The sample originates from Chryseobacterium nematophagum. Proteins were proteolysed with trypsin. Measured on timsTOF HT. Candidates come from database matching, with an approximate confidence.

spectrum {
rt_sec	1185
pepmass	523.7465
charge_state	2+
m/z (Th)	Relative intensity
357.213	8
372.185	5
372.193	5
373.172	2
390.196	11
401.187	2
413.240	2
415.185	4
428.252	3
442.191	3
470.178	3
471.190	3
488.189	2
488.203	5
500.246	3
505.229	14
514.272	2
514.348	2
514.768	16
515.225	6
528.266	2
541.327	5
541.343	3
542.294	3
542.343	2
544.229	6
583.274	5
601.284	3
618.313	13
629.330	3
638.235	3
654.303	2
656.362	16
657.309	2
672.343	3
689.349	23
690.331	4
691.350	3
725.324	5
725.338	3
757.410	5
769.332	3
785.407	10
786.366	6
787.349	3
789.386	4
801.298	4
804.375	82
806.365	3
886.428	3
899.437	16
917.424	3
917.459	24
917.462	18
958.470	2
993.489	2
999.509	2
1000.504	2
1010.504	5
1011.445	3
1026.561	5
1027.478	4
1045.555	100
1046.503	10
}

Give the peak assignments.
ion	m/z
y3	390.20
y5	618.31
y7	804.38
y8	917.46
b5	544.23
b6	657.31
b7	786.37
y3-H2O	372.19
y3-NH3	373.17
y5-NH3	601.28
y7-NH3	787.35
y8-H2O	899.44
parent	1046.50
int(LGED)	415.19

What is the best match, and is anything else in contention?
ELGEDLENK
Confidence: 90%

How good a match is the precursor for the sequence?
The calculated value is m/z 523.7537, and the resulting error is -13.7 ppm.

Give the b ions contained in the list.
b5, b6 and b7.

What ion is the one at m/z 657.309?
m/z 657.309 is assigned as b6, that is, the first 6 residues (ELGEDL), charge 1+.